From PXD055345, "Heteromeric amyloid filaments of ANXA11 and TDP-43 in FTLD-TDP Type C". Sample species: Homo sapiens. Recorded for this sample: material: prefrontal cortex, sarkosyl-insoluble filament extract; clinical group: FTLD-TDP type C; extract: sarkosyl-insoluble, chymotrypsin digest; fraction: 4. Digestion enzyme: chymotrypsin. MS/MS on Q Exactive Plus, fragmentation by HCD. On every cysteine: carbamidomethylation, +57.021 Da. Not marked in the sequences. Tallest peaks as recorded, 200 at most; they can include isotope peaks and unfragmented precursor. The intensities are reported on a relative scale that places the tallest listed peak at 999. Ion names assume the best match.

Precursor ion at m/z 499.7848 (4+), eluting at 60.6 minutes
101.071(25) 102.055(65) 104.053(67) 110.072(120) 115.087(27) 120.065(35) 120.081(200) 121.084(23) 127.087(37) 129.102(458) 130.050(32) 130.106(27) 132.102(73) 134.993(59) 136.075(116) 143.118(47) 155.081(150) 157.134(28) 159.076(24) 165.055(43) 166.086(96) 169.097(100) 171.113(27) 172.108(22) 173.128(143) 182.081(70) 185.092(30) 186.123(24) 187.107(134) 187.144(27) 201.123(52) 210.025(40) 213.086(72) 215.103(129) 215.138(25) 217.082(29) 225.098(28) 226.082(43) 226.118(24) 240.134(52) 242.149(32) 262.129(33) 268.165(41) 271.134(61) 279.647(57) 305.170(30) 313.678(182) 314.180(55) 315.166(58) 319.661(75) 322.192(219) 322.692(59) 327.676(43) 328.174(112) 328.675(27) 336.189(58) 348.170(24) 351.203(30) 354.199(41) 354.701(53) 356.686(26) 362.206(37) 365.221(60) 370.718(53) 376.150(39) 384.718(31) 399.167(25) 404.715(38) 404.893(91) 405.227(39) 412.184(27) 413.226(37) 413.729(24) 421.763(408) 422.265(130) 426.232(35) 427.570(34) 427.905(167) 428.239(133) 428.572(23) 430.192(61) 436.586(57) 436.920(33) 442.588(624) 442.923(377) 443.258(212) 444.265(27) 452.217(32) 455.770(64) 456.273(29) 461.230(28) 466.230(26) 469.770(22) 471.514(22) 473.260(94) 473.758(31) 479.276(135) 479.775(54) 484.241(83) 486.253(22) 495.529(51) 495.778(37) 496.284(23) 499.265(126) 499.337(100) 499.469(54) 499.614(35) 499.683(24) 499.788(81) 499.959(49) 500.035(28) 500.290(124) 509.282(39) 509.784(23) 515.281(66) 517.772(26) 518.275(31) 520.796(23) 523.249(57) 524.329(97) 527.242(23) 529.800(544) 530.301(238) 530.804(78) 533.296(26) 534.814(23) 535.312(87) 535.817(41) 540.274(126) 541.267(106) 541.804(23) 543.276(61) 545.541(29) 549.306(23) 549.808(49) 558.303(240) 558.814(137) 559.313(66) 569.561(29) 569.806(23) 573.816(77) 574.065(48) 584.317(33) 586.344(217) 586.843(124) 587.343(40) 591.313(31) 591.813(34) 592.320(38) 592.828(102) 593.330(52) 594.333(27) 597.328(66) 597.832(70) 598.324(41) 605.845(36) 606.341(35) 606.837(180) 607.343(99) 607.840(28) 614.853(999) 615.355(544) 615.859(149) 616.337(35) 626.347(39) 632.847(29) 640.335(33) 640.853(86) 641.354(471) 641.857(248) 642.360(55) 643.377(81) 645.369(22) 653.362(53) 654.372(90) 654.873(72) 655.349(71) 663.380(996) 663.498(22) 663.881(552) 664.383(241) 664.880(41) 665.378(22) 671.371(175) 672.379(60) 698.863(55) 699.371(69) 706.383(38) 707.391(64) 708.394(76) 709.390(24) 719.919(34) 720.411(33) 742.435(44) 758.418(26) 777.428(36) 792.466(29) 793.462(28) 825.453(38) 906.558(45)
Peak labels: 102.055 Imm-E, 127.087 internal PG-CO, 132.102 y1+, 143.118 internal GL-CO, 155.081 internal PG, 169.097 b2-NH3+, 171.113 internal GL, 173.128 internal TV-CO, 186.123 b2+, 187.144 internal LT-CO, 201.123 internal TV, 215.138 internal LT, 217.082 internal TD, 268.165 internal IPG, 271.134 b5-NH3++, 279.647 b5++, 315.166 b3+, 327.676 b6-NH3++, 336.189 b6++, 384.718 b7++, 404.715 b8-NH3++, 413.226 b8++, 413.729 b8++ M+1, 421.763 y7++, 422.265 y7++ M+1, 426.232 b4-NH3+, 430.192 internal GEKD, 442.588 y12+++, 442.923 y12+++ M+1, 443.258 y12+++ M+2, 469.770 b9++, 479.276 y8++, 479.775 y8++ M+1, 484.241 internal PGLTD, 486.253 internal EKDI, 495.529 parent-NH3++++, 495.778 parent-NH3++++ M+1, 499.788 parent++++, 500.035 parent++++ M+1, 518.275 b15+++, 520.796 y9-H2O++, 524.329 y4-NH3+, 529.800 y9++, 530.301 y9++ M+1, 530.804 y9++ M+2, 540.274 b5-H2O+, 586.344 y10++, 586.843 y10++ M+1, 587.343 y10++ M+2, 605.845 y11-H2O++, 606.341 y11-H2O++ M+1, 614.853 y11++, 615.355 y11++ M+1, 615.859 y11++ M+2, 643.377 a6+, 653.362 b6-H2O+, 654.372 y12-H2O++, 654.873 y12-H2O++ M+1, 663.380 y12++, 663.881 y12++ M+1, 664.383 y12++ M+2, 664.880 y12++ M+3, 671.371 b6+, 672.379 b6+ M+1, 719.919 y13++, 777.428 y14++
Possible peptides:
1. KGEKDIPGLTDTTVPRRL 99%
PTMs: none; Backbone bonds with an ion: 12 of 17; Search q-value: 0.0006; Taxon: Homo sapiens; Neutral mass: 1995.110 Da; Cleavage: one end was not made by the enzyme; Residues whose order the peaks leave open: K1-G2, T12-P15